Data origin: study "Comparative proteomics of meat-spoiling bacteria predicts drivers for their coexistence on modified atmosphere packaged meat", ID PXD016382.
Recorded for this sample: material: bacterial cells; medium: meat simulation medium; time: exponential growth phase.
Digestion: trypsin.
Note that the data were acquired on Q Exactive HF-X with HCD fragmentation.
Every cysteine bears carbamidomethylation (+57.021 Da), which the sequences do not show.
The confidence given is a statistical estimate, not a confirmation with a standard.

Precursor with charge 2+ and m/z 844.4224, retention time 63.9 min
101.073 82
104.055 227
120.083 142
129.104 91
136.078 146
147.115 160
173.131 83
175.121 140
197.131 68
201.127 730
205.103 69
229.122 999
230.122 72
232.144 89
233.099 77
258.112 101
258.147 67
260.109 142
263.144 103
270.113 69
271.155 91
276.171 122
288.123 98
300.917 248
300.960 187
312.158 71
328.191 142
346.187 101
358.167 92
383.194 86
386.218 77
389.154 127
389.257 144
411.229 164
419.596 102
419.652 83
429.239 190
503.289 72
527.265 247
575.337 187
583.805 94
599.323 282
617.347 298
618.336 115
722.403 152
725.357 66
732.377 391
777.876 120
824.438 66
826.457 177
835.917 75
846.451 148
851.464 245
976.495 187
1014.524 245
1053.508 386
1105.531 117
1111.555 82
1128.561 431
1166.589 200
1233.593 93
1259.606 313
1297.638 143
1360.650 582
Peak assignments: {"175.121": "y1", "276.171": "y2", "389.257": "y3", "575.337": "y4", "722.403": "y5", "851.464": "y6", "1014.524": "y7", "1128.561": "y8", "1259.606": "y9", "1360.650": "y10", "229.122": "b2", "328.191": "b3", "429.239": "b4", "411.229": "b4-H2O", "201.127": "a2", "835.917": "precursor-NH3++", "205.103": "int. TM-CO", "233.099": "int. TM", "104.055": "imm(M)", "120.083": "imm(F)", "136.078": "imm(Y)"}
Leading candidate: DLVTMNYEFWITR (firm)
Modifications: none
Elemental formula: C78H114N18O22S
Calculated monoisotopic mass: 1686.8076 Da
Intensity explained: 49%
Backbone bonds with an ion: 11 of 12
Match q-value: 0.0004
Order taken from the database: D1-L2